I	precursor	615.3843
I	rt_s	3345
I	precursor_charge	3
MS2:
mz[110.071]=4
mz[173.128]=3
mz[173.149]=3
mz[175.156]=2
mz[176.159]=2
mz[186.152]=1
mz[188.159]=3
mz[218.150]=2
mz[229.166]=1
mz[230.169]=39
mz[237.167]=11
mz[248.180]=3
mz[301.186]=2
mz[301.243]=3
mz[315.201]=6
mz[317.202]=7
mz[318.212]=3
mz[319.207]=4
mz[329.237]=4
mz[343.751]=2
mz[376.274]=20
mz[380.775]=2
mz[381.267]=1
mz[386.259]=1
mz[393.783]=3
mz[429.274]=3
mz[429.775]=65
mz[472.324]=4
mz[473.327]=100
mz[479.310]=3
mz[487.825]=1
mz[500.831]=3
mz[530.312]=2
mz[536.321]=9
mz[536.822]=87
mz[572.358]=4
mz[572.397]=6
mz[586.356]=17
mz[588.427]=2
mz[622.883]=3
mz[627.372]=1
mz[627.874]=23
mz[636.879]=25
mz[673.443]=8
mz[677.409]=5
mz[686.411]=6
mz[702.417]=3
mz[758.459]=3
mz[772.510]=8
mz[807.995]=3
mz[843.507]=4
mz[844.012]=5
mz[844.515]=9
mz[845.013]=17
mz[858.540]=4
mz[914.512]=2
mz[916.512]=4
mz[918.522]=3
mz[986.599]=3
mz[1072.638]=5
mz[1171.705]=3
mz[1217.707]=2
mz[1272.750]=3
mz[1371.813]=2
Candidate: [TMT6plex]-VK[TMT6plex]GDVDVTVPK[TMT6plex]
P(correct): 99%
Molecular formula: C75[13C]12H149N16[15N]3O23 | Mass error: -4.2 ppm | Explained intensity: 77% | Backbone bonds with an ion: 9 of 10 | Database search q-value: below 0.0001 | Precursor neutral mass: 1843.131 Da | Order not shown by the fragments: G3-D4
Ions assigned: 230.169 -> whole tag | 237.167 -> y2(2+) | 301.243 -> a1 | 329.237 -> b1 | 343.751 -> b2(2+) | 376.274 -> y1 | 429.775 -> b4(2+) | 473.327 -> y2 | 479.310 -> b5(2+) | 530.312 -> int. K[TMT6plex]GD | 536.822 -> b6(2+) | 572.397 -> y3 | 586.356 -> b7(2+) | 627.874 -> b8-H2O(2+) | 636.879 -> b8(2+) | 673.443 -> y4 | 677.409 -> b9-H2O(2+) | 686.411 -> b9(2+) | 758.459 -> y10(2+) | 772.510 -> y5 | 858.540 -> b4 | 986.599 -> y7 | 1072.638 -> b6 | 1171.705 -> b7 | 1272.750 -> b8 | 1371.813 -> b9

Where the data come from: organism=Mus musculus. Recorded for this sample: material: CD4+ T cell blasts; extract: streptavidin affinity purification; mixed: p110δ-AviTag vs control pull-down, unstimulated vs TCR-stimulated. The proteins underwent trypsin digestion. Tandem mass spectra were obtained on Q Exactive Plus by means of HCD fragmentation.